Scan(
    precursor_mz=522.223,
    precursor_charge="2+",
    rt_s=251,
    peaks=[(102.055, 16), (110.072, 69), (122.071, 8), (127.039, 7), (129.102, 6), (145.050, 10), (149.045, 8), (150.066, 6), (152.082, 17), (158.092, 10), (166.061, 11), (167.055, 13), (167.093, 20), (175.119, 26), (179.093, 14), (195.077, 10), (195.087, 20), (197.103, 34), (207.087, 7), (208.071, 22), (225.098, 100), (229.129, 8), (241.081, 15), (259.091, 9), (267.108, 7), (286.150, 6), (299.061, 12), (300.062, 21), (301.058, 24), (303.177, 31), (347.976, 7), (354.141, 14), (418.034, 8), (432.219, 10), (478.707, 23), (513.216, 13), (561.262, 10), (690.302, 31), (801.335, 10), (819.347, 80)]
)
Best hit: SHEEEEQR, probability 99%
PTMs: none; Monoisotopic mass: 1042.4316 Da; Matched intensity: 67%; Bonds covered: 7 of 7; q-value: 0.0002
Peaks accounted for: 175.119 (y1+), 303.177 (y2+), 432.219 (y3+), 561.262 (y4+), 690.302 (y5+), 819.347 (y6+), 478.707 (y7++), 225.098 (b2+), 354.141 (b3+), 158.092 (y1-NH3+), 286.150 (y2-NH3+), 801.335 (y6-H2O+), 207.087 (b2-H2O+), 197.103 (a2+), 513.216 (precursor-H2O++), 241.081 (int EE-H2O), 259.091 (int EE), 267.108 (int HE), 102.055 (immonium E), 110.072 (immonium H)

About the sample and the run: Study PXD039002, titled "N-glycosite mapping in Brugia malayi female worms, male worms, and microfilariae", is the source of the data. Biological source: Brugia malayi. The protease here was trypsin. The mass spectrometer used for acquisition was Q Exactive.